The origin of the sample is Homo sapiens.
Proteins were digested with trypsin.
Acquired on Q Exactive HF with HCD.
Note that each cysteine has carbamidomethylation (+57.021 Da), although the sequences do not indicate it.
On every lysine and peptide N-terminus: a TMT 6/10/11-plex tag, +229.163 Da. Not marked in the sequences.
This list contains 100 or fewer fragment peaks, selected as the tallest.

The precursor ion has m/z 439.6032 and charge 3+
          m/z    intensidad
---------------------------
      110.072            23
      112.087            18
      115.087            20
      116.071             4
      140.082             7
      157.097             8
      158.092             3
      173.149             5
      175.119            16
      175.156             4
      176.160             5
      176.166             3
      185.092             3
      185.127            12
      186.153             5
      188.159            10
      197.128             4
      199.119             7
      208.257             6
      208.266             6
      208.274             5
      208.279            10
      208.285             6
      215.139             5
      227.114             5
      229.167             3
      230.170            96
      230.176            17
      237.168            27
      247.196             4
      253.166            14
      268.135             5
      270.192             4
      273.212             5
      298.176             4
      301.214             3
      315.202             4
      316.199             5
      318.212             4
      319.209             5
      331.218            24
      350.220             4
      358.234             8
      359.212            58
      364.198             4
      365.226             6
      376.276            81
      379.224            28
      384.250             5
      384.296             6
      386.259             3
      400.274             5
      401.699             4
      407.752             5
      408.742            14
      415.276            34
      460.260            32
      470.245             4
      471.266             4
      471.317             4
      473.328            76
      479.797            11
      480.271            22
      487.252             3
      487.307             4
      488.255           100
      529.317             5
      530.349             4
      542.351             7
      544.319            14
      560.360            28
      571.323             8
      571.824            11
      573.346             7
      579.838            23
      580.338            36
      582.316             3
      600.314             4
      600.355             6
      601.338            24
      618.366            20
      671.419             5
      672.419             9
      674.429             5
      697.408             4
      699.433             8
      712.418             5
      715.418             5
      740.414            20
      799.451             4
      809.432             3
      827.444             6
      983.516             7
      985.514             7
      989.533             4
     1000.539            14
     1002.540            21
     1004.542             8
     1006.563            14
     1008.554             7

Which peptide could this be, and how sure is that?
EELRSPK
Chance of being right: 0.99
Close rivals: nothing close

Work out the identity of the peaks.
{"376.276": "y1", "473.328": "y2", "237.168": "y2 2+", "560.360": "y3", "415.276": "y5 2+", "479.797": "y6 2+", "359.212": "b1", "488.255": "b2", "601.338": "b3", "379.224": "b4 2+", "471.266": "b6 2+", "542.351": "y3-H2O", "699.433": "y4-NH3", "350.220": "y4-NH3 2+", "470.245": "b2-H2O", "740.414": "b4-NH3", "827.444": "b5-NH3", "331.218": "a1", "460.260": "a2", "573.346": "a3", "157.097": "internal SP-CO", "185.092": "internal SP", "270.192": "internal LR", "112.087": "imm. R-NH3", "230.170": "intact tag"}

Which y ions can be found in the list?
y1, y2, y3, y5 and y6.

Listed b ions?
b1, b2, b3, b4 and b6.

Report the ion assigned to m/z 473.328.
That peak, m/z 473.328, is y2: the last 2 residues (PK), charge 1+.